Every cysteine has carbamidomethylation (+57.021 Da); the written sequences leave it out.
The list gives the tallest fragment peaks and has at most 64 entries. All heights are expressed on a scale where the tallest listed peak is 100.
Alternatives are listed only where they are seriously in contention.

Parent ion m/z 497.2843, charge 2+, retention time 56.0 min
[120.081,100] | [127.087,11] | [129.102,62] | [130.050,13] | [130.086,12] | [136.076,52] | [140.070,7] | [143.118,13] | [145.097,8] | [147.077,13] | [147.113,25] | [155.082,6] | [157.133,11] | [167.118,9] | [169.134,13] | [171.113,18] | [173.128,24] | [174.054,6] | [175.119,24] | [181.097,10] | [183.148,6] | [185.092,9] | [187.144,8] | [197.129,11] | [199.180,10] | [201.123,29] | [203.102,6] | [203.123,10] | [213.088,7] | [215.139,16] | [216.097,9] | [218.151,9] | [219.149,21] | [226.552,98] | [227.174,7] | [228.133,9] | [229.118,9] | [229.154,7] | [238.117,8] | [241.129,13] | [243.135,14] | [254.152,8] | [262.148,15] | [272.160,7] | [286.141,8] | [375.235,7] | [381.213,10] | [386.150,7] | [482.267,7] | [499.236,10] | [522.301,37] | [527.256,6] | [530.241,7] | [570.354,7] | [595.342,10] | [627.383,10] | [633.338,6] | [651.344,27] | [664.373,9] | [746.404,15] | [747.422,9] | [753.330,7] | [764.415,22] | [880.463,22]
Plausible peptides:
1. LGDITLYAK | 0.99
Mods: none
Matched intensity: 27%
Bond coverage: 7 of 8
Source protein: D-alanyl-D-alanine carboxypeptidase (Penicillin-binding protein 4) (Ferpe_1644, H9UDV9)
Location: 347-355
Precursor neutral mass: 992.554 Da
Stretches of unproven order: T5-L6
Annotation:
[120.081,100] ? | [127.087,11] ? | [129.102,62] y1-H2O | [130.050,13] ? | [130.086,12] y1-NH3 | [136.076,52] imm Y | [140.070,7] ? | [143.118,13] a2 | [145.097,8] ? | [147.077,13] ? | [147.113,25] y1 | [155.082,6] ? | [157.133,11] ? | [167.118,9] ? | [169.134,13] ? | [171.113,18] b2 | [173.128,24] ? | [174.054,6] ? | [175.119,24] ? | [181.097,10] ? | [183.148,6] ? | [185.092,9] ? | [187.144,8] ? | [197.129,11] ? | [199.180,10] ? | [201.123,29] y2-NH3 | [203.102,6] ? | [203.123,10] ? | [213.088,7] ? | [215.139,16] ? | [216.097,9] ? | [218.151,9] y2 | [219.149,21] ? | [226.552,98] ? | [227.174,7] ? | [228.133,9] ? | [229.118,9] ? | [229.154,7] ? | [238.117,8] ? | [241.129,13] ? | [243.135,14] ? | [254.152,8] ? | [262.148,15] ? | [272.160,7] ? | [286.141,8] b3 | [375.235,7] ? | [381.213,10] y3 | [386.150,7] ? | [482.267,7] b5-H2O | [499.236,10] ? | [522.301,37] ? | [527.256,6] ? | [530.241,7] ? | [570.354,7] ? | [595.342,10] y5 | [627.383,10] ? | [633.338,6] ? | [651.344,27] ? | [664.373,9] ? | [746.404,15] ? | [747.422,9] ? | [753.330,7] ? | [764.415,22] ? | [880.463,22] y8

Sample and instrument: Taxonomy: Fervidobacterium pennivorans DSM 9078. Conditions of this sample: strain: DSM 9078; genome: CP003260. For digestion, trypsin was used. The experiment used Orbitrap Exploris 480 as its mass spectrometer.